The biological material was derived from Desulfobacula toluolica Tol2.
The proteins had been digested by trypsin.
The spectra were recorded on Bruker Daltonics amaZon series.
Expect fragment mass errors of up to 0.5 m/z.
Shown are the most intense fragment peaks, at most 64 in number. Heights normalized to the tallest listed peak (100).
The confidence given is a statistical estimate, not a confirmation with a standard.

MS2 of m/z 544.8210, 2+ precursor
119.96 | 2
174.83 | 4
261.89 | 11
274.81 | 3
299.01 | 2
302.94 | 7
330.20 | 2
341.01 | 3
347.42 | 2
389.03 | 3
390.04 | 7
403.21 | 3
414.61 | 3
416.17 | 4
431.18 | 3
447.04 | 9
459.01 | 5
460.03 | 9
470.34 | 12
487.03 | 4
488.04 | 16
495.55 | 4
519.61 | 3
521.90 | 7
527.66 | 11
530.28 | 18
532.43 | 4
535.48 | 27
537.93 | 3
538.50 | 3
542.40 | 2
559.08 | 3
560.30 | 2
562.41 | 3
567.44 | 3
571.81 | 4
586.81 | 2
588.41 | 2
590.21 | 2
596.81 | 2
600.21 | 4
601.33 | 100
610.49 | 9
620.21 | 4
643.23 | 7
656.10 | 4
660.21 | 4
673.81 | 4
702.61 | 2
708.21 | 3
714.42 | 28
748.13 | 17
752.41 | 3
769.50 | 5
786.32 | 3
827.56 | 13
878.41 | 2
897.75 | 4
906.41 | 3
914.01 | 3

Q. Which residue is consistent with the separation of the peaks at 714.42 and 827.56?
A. Spacing 113.14 -> leucine or isoleucine (L/I), residue mass 113.08.

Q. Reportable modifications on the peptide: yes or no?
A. Nope.

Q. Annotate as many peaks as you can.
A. y3 at 416.17, y4 at 530.28, y5 at 601.33, y6 at 714.42, y7 at 827.56, b2 at 261.89, b4 at 488.04, b7 at 786.32, b4-18 at 470.34, b5-17 at 542.40, b7-17 at 769.50

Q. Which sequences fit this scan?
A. FNLIANLQR
Confidence: 99%
Next best: -

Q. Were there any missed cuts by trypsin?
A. Count: 0.

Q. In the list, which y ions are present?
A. y3, y4, y5, y6 and y7.

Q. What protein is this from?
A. Adh3: iron-containing alcohol dehydrogenase (adh3, K0NQ24), residues 296 to 304.

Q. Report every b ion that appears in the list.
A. b2, b4 and b7.